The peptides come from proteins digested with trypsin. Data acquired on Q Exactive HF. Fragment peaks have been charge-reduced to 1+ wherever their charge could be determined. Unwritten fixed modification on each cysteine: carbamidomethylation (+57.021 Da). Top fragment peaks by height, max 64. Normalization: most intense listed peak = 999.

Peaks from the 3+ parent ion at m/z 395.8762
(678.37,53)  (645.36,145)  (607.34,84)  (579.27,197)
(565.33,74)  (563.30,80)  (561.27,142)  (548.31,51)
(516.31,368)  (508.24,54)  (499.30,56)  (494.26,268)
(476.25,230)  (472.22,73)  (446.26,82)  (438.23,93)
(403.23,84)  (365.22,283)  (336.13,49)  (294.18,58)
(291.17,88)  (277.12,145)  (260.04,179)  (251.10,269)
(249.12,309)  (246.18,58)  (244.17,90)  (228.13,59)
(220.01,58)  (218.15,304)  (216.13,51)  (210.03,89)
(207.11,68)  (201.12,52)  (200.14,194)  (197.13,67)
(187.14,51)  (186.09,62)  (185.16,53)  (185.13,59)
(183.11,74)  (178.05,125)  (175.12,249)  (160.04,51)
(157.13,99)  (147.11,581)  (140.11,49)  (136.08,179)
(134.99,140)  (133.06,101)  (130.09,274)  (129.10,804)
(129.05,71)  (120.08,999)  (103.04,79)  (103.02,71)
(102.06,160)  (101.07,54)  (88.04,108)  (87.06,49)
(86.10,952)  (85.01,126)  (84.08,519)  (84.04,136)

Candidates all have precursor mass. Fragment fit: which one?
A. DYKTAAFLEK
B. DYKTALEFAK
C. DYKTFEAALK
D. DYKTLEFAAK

Choice B, DYKTALEFAK. Matched b and y ions stand at 5 for A, 8 for B, 3 for C and 4 for D.

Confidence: 0.99
Annotation: imm E-H2O at 84.04, imm K-NH3 at 84.08, imm L/I at 86.10, a1 at 88.04, imm E at 102.06, imm F at 120.08, y1-H2O at 129.10, y1-NH3 at 130.09, imm Y at 136.08, y1 at 147.11, AL-CO internal at 157.13, y3^2 at 183.11, AL internal at 185.13, y2-H2O at 200.14, y2-NH3 at 201.12, y2 at 218.15, EF-CO internal at 249.12, a2 at 251.10, EF internal at 277.12, y3 at 365.22, y4-H2O at 476.25, y4 at 494.26, b4 at 508.24, b5-H2O at 561.27, b5 at 579.27, y5 at 607.34